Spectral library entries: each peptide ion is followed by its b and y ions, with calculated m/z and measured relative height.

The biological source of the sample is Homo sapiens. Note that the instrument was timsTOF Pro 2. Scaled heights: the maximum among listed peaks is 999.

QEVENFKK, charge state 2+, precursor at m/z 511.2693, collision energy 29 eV
536.319	826	y4
665.362	999	y5
764.430	619	y6
875.426	611	b7
893.473	801	y7

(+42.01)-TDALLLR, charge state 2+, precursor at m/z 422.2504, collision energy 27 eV
288.203	646	y2
401.287	999	y3
443.214	568	b4
514.371	382	y4
556.298	960	b5
669.382	304	b6

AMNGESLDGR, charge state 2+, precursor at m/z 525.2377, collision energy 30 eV
317.128	261	b3
347.167	583	y3
374.149	601	b4
460.251	508	y4
547.283	866	y5
676.326	327	y6
733.348	517	y7
847.390	999	y8
978.431	530	y9

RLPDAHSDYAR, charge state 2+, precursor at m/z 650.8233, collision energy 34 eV
409.219	999	y3
482.272	773	b4
777.400	584	b7
819.374	685	y7
892.427	641	b8
1031.454	584	y9
1126.528	434	b10
1144.538	647	y10

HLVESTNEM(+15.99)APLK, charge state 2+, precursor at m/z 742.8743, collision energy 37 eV
251.150	899	b2
357.250	518	y3
479.261	999	b4
575.322	826	y5
910.427	431	b8
1006.487	575	y9
1234.598	172	y11
1338.636	791	b12